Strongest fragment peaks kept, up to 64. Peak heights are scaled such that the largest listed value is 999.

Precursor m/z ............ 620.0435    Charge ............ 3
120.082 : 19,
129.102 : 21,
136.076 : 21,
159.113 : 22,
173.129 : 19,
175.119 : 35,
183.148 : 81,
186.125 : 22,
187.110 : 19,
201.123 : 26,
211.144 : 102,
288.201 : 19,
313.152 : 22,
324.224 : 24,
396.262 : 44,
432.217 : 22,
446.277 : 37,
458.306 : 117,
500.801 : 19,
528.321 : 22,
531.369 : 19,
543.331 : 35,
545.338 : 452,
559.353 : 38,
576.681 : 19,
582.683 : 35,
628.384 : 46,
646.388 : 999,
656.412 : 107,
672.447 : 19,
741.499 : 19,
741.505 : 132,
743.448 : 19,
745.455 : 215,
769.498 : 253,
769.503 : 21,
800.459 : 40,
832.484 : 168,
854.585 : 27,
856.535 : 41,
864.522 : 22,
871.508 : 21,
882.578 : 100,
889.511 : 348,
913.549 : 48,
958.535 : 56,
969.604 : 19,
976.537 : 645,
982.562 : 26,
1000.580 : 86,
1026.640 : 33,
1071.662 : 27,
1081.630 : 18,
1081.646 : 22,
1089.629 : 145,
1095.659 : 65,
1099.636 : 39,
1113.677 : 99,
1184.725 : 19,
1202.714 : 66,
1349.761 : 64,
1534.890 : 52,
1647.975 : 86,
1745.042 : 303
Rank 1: IPLGKFIISGSVTSGILR
Confidence: high
Alternative assignments: none found
Molecular formula: C86H148N22O23
Calculated monoisotopic mass: 1857.1088 Da
Matched intensity: 86%
Source protein: 17 kDa phloem lectin Lec17-3 (E5676_scaffold313G00700, A0A5D3DSL7)
Protein positions: 60-77
Protein's organism: Cucumis melo
Residues the ladder does not order: G4-K5, G15-I16
Assigned peaks:
175.119 → y1
288.201 → y2
458.306 → y4
545.338 → y5
646.388 → y6
745.455 → y7
832.484 → y8
889.511 → y9
976.537 → y10
1089.629 → y11
1202.714 → y12
1349.761 → y13
1534.890 → y15
1647.975 → y16
1745.042 → y17
211.144 → b2
324.224 → b3
656.412 → b6
769.498 → b7
882.578 → b8
969.604 → b9
1026.640 → b10
1113.677 → b11
528.321 → y5-NH3
628.384 → y6-H2O
871.508 → y9-H2O
958.535 → y10-H2O
864.522 → y17-NH3++
1095.659 → b11-H2O
183.148 → a2
741.499 → a7
854.585 → a8
173.129 → int. IS-CO
186.125 → int. GK
201.123 → int. IS
396.262 → int. PLGK
446.277 → int. LGKF
543.331 → int. PLGKF
120.082 → immonium F

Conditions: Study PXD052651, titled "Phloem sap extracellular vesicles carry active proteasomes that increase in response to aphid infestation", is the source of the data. Organism: Cucumis melo var. momordica. Sample conditions: material: phloem sap extracellular vesicles. Protease: trypsin. What were the spectra measured on? TripleTOF 5600.